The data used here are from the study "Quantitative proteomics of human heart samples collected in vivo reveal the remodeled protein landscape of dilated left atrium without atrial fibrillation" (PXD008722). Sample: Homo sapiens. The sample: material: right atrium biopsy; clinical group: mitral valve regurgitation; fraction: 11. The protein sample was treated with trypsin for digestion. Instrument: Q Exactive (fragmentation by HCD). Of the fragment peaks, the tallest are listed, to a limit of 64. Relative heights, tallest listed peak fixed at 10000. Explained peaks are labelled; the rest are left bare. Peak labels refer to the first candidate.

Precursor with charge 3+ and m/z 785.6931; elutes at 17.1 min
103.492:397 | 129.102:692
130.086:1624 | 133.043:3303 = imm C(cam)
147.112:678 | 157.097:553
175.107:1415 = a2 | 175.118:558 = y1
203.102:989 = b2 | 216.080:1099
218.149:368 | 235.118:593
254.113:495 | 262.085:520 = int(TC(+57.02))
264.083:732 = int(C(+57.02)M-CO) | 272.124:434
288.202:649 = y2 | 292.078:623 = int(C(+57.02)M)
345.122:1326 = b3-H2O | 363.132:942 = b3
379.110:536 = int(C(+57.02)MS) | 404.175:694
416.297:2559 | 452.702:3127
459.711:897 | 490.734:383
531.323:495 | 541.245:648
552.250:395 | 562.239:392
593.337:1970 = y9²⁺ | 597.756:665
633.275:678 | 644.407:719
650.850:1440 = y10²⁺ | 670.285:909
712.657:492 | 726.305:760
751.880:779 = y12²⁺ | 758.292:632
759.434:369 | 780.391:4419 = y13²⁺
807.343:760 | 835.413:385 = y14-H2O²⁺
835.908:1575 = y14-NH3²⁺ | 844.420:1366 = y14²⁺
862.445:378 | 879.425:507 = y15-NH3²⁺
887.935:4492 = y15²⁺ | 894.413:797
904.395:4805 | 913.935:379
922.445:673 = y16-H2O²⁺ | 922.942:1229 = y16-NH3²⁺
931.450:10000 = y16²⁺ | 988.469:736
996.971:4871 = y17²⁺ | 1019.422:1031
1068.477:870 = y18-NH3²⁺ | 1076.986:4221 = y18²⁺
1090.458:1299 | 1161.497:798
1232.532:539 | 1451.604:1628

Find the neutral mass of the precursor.
2354.057 Da [(m/z − 1.00728) × 3].

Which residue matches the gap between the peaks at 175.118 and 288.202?
Between the peaks lies a gap of 113.084, matching leucine or isoleucine (L/I), for which the residue mass is 113.084.

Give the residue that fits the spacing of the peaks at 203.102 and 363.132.
The residue matching the gap of 160.030 is cysteine (C) with carbamidomethylation, residue mass 160.031.

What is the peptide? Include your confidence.
TTC(+57.02)MSSQGSDDEQIKRENIR
Match probability: 99%

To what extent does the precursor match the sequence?
Calculated m/z: 785.6936; error: -0.7 ppm.